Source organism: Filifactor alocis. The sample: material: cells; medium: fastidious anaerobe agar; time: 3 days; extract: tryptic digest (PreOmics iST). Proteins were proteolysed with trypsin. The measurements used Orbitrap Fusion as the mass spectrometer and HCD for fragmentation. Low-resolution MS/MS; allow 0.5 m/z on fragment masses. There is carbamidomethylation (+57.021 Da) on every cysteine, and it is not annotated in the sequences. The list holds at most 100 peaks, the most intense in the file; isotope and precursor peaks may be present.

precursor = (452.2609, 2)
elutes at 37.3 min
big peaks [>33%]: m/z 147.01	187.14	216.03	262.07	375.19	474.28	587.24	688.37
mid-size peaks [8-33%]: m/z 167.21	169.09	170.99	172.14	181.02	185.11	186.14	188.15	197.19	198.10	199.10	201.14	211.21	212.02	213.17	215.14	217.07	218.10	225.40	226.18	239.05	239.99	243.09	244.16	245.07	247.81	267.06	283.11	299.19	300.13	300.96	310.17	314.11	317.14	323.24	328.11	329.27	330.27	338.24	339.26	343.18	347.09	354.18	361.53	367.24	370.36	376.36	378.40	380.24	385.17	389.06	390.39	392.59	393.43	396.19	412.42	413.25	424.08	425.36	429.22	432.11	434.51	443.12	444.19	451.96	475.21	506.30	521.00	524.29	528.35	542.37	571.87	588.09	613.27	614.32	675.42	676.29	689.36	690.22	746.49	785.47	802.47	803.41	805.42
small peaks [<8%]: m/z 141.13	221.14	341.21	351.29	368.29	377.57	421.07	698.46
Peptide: TNTIVLDK (99%)
Modified residues: none
Precursor mass error: -0.1 ppm
Explained intensity: 35%
Backbone bonds with an ion: 7 of 7
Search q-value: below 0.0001
Protein match: P-type Cu(+) transporter (HMPREF0389_01689, E8RK89)
Position in protein: 424-431
Neutral mass: 902.507 Da
Fragment ions: 147.01 (y1), 199.10 (b2-17), 216.03 (b2), 245.07 (y2-17), 262.07 (y2), 317.14 (b3), 375.19 (y3), 376.36 (y3 13C), 474.28 (y4), 475.21 (y4 13C), 587.24 (y5), 588.09 (y5 13C), 688.37 (y6), 689.36 (y6 13C), 802.47 (y7), 803.41 (y7 13C)